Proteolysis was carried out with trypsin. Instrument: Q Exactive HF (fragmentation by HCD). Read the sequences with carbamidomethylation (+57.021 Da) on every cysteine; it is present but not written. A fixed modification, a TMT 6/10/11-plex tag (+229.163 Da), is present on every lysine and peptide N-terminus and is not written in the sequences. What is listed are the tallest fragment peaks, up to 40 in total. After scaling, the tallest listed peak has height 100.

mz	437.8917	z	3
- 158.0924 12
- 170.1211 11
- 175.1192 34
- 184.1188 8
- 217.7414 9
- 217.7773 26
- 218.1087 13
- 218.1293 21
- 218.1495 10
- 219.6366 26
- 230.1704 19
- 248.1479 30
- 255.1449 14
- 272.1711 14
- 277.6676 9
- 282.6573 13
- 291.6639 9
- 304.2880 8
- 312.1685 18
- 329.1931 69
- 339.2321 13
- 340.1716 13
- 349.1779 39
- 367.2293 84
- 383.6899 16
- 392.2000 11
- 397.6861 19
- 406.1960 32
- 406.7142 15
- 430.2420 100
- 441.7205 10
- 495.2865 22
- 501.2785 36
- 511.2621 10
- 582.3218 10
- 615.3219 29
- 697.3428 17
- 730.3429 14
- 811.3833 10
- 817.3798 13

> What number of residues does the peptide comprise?
Number of residues: 11.

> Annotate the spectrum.
ion	m/z
y1	175.12
y2	272.17
y3	329.19
y4	430.24
y5	501.28
y6	615.32
y7	730.34
y8	817.38
b1	367.23
b1^2	184.12
b2^2	219.64
b3	495.29
b3^2	248.15
b4	582.32
b4^2	291.66
b5	697.34
b5^2	349.18
b6	811.38
b6^2	406.20
b7^2	441.72
y1-NH3	158.09
y2-NH3	255.14
y3-NH3	312.17
b4-H2O^2	282.66
b5-H2O^2	340.17
b6-NH3^2	397.69
a1	339.23
whole tag	230.17

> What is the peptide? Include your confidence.
HAGSDNATGPR (confidence 0.99)

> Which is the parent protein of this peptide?
Vacuolar ATPase assembly protein VMA12 (Vma12, Q5BK13), residues 42 to 52; the same sequence is also encoded elsewhere (other genes: 1).

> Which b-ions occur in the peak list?
b1, b2, b3, b4, b5, b6 and b7.